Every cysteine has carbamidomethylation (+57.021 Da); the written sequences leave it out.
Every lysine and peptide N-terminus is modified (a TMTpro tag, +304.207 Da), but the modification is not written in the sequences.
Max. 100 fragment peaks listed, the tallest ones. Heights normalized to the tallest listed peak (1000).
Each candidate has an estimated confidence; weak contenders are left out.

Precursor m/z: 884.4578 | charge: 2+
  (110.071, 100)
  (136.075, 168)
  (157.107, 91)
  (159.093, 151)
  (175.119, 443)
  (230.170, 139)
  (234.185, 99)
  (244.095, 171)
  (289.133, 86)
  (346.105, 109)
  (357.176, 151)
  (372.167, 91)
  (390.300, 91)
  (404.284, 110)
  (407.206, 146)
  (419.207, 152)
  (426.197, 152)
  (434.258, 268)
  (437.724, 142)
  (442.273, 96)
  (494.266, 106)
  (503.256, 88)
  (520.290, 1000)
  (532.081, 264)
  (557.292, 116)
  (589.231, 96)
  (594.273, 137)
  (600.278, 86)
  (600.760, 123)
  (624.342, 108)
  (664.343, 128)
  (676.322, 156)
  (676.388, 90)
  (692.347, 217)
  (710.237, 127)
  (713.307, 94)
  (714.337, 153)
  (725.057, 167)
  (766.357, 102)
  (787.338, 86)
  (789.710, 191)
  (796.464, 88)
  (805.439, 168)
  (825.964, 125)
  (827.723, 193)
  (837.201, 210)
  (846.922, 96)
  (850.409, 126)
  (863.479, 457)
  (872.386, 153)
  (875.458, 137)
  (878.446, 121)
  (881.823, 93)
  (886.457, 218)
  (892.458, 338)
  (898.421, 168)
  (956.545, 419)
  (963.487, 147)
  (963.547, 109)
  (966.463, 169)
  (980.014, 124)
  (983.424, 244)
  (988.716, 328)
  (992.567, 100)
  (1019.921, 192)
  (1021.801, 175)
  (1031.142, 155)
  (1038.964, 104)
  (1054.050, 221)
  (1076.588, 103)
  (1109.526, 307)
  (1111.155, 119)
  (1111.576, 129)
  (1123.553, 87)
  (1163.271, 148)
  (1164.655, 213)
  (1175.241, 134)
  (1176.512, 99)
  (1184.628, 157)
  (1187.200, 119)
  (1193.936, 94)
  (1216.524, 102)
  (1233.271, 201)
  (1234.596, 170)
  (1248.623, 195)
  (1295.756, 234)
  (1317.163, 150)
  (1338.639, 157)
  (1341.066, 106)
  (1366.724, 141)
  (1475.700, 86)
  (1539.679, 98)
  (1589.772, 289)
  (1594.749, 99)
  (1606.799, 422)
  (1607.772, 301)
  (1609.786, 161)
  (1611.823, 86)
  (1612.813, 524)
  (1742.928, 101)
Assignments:
m/z 157.107: y1-18
m/z 175.119: y1
m/z 289.133: y2-17
m/z 357.176: internal LQD
m/z 407.206: y3
m/z 434.258: b1
m/z 503.256: y4-17
m/z 520.290: y4
m/z 664.343: a3
m/z 692.347: b3
m/z 805.439: b4
m/z 875.458: precursor-18^2
m/z 892.458: b5
m/z 963.487: y8
m/z 1076.588: y9
m/z 1248.623: b8
Suggested sequence: EEELSLQDITMR (99%)
Modified residues: only the fixed ones
Formula: C68[13C]7H127N17[15N]2O27S
Monoisotopic mass: 1766.9045 Da
Precursor mass error: -2.0 ppm
Intensity explained: 22%
Source protein: Actin-binding protein WASF1 (WASF1, Q92558)
Residues: 87-98
Taxon: Homo sapiens

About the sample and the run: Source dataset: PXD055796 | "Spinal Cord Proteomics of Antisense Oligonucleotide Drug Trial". This sample is of Homo sapiens origin. Sample details: run type: fraction series; material: spinal cord tissue; extract: high-pH reversed-phase peptide fraction; fraction: 43. The proteins were cleaved with trypsin. The spectra come from Orbitrap Astral, and fragmentation was by HCD.